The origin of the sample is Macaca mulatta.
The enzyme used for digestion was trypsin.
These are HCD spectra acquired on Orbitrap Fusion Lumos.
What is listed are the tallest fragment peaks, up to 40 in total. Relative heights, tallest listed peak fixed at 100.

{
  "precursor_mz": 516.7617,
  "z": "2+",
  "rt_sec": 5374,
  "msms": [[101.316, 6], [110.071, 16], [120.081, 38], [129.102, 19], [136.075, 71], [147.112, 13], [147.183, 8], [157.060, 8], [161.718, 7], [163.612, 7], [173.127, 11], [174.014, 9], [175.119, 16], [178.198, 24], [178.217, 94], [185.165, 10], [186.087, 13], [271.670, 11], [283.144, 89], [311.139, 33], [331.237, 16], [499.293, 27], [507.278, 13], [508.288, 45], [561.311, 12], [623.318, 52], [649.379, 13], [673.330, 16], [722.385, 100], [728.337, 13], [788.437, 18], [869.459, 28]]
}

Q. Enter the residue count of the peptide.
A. Residue count: 8.

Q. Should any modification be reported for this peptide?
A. No modification to report.

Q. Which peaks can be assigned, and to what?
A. 722.39 = y(6), 283.14 = a(2), 136.08 = Imm-Y, 623.32 = y(5), 508.29 = y(4), 120.08 = Imm-F, 311.14 = b(2), 869.46 = y(7), 175.12 = y(1)

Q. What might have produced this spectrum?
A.
* YFVDFSVR, almost certain

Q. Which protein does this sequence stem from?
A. Histidine-rich glycoprotein (HRG, F6ZZL9), residues 194 to 201 (other genes whose proteins hold it: 1).

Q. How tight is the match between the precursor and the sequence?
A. Since the calculated m/z is 516.7611, the error works out to +1.2 ppm.